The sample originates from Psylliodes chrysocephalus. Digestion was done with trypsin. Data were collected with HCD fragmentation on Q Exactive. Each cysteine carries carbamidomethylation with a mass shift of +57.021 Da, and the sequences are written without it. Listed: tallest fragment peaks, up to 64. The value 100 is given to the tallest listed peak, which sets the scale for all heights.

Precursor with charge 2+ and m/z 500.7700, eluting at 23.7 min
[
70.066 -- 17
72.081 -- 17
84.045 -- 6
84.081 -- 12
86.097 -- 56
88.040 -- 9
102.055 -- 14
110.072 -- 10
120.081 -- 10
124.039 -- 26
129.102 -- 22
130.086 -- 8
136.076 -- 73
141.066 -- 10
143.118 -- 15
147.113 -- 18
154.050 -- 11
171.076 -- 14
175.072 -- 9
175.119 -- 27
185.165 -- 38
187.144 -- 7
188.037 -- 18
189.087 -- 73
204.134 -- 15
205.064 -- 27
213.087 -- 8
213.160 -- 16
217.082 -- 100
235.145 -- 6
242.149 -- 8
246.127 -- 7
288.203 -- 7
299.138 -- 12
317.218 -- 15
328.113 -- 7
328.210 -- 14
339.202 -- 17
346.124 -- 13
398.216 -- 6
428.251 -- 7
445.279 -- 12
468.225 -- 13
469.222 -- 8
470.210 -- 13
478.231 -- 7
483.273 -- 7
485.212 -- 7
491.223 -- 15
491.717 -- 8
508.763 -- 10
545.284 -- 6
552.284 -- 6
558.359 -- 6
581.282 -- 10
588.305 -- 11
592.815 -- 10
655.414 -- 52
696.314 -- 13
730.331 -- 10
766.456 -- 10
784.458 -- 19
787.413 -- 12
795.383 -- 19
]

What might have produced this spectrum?
SEEPIQLGK - 99%

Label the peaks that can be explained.
147.113 -> y1 | 204.134 -> y2 | 317.218 -> y3 | 445.279 -> y4 | 558.359 -> y5 | 655.414 -> y6 | 328.210 -> y6(2+) | 784.458 -> y7 | 217.082 -> b2 | 346.124 -> b3 | 129.102 -> y1-18 | 130.086 -> y1-17 | 428.251 -> y4-17 | 328.113 -> b3-18 | 189.087 -> a2 | 242.149 -> IQ internal | 339.202 -> PIQ internal | 70.066 -> P immonium | 84.045 -> E-18 immonium | 84.081 -> K-17 immonium | 86.097 -> L/I immonium | 102.055 -> E immonium

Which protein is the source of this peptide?
Caprin-1 dimerization domain-containing protein (PSYICH_LOCUS4704, A0A9P0G6I3), residues 427 to 435.

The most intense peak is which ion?
What appears at m/z 217.082 is b2, namely the first 2 residues (SE), charge 1+.

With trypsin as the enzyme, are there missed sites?
Missed sites: 0.

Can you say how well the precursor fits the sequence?
+1.8 ppm, based on a calculated m/z of 500.7691.